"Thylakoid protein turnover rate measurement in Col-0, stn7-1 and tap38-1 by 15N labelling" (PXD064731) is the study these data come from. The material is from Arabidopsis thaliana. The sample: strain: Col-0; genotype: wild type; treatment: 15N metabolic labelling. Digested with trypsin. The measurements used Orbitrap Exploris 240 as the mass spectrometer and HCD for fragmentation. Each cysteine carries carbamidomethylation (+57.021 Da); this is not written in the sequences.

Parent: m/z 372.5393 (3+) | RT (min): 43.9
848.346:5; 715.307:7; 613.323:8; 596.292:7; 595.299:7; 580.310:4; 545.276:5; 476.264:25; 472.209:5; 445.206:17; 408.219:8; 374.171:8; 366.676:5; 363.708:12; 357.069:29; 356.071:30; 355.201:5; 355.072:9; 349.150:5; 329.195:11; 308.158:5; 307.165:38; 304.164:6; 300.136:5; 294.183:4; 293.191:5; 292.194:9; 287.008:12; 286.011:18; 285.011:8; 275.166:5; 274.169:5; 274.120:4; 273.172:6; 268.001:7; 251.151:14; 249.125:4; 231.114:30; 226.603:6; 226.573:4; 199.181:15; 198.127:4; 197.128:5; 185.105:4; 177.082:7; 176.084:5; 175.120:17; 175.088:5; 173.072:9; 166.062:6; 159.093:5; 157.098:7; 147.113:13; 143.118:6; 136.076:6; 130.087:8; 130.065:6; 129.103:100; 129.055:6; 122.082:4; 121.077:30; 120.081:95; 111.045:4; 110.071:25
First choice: EFLLHFGPR
Confidence in the match: secure
Modifications: none | Matched intensity: 30% | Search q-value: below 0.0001
Fragment ions:
| m/z | ion |
|---|---|
| 110.071 | imm(H) |
| 120.081 | imm(F) |
| 175.120 | y1 |
| 249.125 | a2 |
| 307.165 | y5^2 |
| 329.195 | y3 |
| 363.708 | y6^2 |
| 476.264 | y4 |
| 596.292 | y5-17 |
| 613.323 | y5 |